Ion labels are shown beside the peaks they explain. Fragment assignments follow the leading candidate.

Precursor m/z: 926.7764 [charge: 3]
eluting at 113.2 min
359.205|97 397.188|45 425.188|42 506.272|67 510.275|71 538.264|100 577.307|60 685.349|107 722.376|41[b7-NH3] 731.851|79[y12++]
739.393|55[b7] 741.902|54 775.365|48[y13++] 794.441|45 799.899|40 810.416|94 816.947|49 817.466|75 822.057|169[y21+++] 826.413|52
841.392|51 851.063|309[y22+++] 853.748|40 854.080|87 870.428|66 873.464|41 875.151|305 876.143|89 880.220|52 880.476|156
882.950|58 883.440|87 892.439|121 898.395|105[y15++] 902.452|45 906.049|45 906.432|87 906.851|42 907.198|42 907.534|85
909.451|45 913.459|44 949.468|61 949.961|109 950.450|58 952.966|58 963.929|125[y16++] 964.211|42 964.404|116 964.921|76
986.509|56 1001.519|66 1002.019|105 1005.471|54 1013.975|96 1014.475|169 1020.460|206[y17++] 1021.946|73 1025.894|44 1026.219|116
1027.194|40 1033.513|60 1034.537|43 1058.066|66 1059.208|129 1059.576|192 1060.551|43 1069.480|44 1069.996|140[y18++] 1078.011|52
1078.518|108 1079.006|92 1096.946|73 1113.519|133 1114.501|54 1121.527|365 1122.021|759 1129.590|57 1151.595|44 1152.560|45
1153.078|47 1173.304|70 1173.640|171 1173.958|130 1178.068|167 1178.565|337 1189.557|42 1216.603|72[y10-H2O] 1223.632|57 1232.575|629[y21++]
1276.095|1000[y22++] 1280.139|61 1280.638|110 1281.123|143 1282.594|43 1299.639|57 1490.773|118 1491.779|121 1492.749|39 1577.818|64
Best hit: NISPDLVLMDMSMPMIDGWEATRR [90%]
Modified residues: none | Formula: C118H192N32O37S4 | Precursor error: +2.3 ppm | Explained intensity: 27% | Backbone bonds with an ion: 8 of 23 | Observed mass: 2777.307 Da | Stretches of unproven order: N1-I2, P4-L6, D10-M11, M13-R24

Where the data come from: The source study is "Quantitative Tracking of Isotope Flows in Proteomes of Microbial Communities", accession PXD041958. Proteolysis was carried out with trypsin. How were the spectra acquired? On LTQ Orbitrap Velos, using CID.